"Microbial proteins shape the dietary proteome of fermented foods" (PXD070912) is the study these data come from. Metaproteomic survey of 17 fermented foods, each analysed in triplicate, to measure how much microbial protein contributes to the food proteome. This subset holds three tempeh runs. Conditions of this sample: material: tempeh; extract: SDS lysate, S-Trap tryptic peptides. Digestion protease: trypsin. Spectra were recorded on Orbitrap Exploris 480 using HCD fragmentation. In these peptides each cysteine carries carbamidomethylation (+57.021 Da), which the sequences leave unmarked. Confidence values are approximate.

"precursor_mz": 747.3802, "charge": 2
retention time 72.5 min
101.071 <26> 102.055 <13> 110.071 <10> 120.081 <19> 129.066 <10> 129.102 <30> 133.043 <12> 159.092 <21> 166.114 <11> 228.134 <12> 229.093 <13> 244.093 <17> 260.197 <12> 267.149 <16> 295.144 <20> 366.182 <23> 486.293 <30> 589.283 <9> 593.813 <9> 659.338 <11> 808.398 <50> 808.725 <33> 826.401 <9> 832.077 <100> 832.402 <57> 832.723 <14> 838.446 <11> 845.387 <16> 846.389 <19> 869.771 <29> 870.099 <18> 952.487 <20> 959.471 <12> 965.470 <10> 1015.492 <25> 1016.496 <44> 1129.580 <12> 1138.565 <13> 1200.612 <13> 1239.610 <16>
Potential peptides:
#1 FFAIGINAENNQR (75%)
Marked peaks: 101.071: immonium Q, 102.055: immonium E, 120.081: immonium F, 267.149: a_2, 295.144: b_2, 366.182: b_3, 845.387: y_7, 1015.492: y_9